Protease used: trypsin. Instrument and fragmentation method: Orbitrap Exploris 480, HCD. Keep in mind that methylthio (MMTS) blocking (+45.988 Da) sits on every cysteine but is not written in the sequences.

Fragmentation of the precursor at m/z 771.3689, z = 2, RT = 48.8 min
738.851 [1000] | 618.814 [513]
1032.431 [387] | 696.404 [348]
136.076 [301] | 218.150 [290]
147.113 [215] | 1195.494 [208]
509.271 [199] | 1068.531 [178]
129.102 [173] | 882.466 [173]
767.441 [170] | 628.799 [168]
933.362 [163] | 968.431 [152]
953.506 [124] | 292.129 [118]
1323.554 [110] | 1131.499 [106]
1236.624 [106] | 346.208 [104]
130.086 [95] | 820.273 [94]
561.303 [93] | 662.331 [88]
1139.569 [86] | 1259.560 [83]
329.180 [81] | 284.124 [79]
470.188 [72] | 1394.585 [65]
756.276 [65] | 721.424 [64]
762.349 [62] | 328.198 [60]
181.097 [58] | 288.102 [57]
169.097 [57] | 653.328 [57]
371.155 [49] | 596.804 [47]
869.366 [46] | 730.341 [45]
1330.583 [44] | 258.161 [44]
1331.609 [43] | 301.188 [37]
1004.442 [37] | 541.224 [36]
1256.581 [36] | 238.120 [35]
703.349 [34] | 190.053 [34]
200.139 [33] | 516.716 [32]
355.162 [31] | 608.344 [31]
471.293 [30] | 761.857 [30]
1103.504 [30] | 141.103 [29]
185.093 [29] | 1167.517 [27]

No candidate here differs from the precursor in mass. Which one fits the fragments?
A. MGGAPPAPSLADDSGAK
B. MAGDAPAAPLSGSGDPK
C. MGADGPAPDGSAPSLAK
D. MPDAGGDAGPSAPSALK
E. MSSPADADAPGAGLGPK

The answer is E. Matched b and y fragment ions: 2 for A, 1 for B, 2 for C, 1 for D and 12 for E.

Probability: 99%
Fragment annotation: 618.814 y14++; 696.404 y8+; 147.113 y1+; 1068.531 y12+; 129.102 y1-H2O+; 882.466 y10+; 767.441 y9+; 953.506 y11+; 1236.624 y14+; 130.086 y1-NH3+; 662.331 y15++; 1139.569 y13+; 284.124 int(PAD); 470.188 int(PADAD); 288.102 b3-H2O+; 653.328 y15-H2O++; 371.155 int(SPAD); 301.188 y3+; 541.224 int(PADADA); 355.162 int(PADA); 471.293 y5+